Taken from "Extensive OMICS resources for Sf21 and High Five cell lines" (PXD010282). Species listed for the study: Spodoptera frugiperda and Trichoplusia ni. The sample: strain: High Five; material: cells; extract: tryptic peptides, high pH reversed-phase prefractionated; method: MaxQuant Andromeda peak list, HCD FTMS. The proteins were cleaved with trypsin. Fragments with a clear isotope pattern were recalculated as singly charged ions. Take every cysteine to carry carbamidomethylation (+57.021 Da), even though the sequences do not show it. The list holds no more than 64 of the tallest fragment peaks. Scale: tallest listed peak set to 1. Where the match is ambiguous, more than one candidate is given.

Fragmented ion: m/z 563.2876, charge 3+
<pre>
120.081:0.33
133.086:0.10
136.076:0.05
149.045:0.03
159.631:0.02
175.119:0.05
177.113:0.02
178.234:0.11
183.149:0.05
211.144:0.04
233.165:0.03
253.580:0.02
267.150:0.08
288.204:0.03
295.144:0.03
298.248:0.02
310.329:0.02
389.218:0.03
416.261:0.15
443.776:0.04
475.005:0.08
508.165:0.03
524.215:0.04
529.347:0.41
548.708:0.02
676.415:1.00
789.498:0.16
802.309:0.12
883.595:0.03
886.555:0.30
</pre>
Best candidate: FFDNYDPLFLQLR [99%]
PTMs: none; Chemical formula: C82H114N18O21; Calculated mass: 1686.8406 Da; Precursor mass error: +0.2 ppm; Explained intensity: 85%; Backbone bonds with an ion: 9 of 12; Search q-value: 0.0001; Protein's organism: Trichoplusia ni; Order not fixed by the main ion series: D3-N4, Y5-D6
What each peak is:
y5 676.42
y4 529.35
imm F 120.08
y7 886.56
y6 789.50
y3 416.26
b6 802.31
a2 267.15
y1 175.12
imm Y 136.08
internal-PL-CO 183.15
b4 524.22
y7++ 443.78
internal-PL 211.14
y2 288.20
b2 295.14
internal-FLQ 389.22
internal-DNYD 508.17